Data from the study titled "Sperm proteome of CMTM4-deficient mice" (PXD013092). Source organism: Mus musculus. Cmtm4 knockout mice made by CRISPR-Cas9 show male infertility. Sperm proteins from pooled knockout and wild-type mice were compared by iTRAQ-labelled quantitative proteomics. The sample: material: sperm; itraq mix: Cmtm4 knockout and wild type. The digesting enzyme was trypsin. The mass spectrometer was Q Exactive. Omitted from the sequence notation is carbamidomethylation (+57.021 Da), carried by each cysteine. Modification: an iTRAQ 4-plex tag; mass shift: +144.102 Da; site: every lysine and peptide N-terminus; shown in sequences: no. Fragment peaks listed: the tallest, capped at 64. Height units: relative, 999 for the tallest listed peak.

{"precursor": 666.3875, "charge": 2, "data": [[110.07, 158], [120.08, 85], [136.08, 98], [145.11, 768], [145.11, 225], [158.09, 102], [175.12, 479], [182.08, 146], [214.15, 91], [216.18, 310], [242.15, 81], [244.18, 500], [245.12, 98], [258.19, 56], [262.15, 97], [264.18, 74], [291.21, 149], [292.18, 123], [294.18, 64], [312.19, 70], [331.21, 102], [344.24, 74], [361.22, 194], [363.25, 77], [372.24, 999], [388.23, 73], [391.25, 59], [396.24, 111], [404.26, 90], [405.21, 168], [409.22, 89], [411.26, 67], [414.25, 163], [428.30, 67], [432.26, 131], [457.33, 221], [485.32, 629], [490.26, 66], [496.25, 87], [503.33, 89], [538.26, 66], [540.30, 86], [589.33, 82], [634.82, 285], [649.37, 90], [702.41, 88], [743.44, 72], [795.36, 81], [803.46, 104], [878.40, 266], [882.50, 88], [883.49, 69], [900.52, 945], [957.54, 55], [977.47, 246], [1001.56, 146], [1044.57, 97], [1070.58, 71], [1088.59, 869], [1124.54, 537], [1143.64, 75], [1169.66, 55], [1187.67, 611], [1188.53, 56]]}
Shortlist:
- VSTPTLVEVSR (confidence 0.99)
Modified residues: only the fixed ones
Theoretical neutral mass: 1330.7578 Da
Error: +2.0 ppm
Explained intensity: 47%
Bond coverage: 10 of 10
Measured neutral mass: 1330.760 Da
Cleavage: one end was not made by the enzyme
Residues the ladder does not order: none
Fragment matches: {"whole tag": 145.11, "y1-NH3": 158.09, "y1": 175.12, "a1": 216.18, "b1": 244.18, "y2-NH3": 245.12, "y2": 262.15, "internal PTL-H2O": 294.18, "internal PTL": 312.19, "b2": 331.21, "y3": 361.22, "a3": 404.26, "internal PTLV": 411.26, "b3-H2O": 414.25, "b3": 432.26, "y4": 490.26, "internal PTLVE": 540.30, "y5": 589.33, "y6": 702.41, "b6": 743.44, "y7": 803.46, "y8-H2O": 882.50, "y8-NH3": 883.49, "y8": 900.52, "y9": 1001.56, "y10-H2O": 1070.58, "y10": 1088.59}